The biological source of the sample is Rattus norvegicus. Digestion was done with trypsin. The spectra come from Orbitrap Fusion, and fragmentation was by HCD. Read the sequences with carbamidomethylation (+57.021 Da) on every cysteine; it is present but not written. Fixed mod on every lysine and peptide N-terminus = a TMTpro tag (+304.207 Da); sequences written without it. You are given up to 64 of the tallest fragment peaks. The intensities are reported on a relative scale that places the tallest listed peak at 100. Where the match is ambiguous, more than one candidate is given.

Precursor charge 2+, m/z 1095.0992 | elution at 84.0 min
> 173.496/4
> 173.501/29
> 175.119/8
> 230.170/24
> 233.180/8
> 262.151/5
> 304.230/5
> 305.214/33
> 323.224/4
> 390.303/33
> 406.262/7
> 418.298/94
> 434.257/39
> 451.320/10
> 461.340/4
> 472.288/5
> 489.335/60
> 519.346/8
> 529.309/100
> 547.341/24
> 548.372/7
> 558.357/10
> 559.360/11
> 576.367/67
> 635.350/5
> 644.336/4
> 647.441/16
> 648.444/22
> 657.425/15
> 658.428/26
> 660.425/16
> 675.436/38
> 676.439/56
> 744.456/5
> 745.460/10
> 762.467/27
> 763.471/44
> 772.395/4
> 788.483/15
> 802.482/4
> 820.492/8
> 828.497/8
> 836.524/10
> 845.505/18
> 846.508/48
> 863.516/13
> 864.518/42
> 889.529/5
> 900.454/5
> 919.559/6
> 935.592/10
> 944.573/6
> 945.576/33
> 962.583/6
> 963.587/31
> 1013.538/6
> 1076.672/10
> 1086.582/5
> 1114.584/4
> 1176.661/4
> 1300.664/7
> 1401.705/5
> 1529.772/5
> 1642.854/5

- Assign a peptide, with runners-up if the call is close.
  EILQTWTIQQDGPISR, probability 99%

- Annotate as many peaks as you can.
  529.309: y5+; 434.257: b1+; 305.214: tag ion; 547.341: b2+; 660.425: b3+; 788.483: b4+; 519.346: a2+; 175.119: y1+; 1300.664: y11+; 406.262: a1+; 1013.538: y9+; 900.454: y8+; 889.529: b5+; 472.288: y4+; 262.151: y2+; 1086.582: p-NH3++; 1401.705: y12+; 1642.854: y14+; 1529.772: y13+; 644.336: y6+; 1114.584: y10+; 772.395: y7+; 1176.661: b7+

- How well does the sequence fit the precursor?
  Against the calculated m/z of 1095.0979, the error is +1.2 ppm.

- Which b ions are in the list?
  b1, b2, b3, b4, b5 and b7.

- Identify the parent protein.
  Kaptin (Actin binding protein) (Predicted), isoform CRA_a (Kptn, B2RYG4), residues 236 to 251.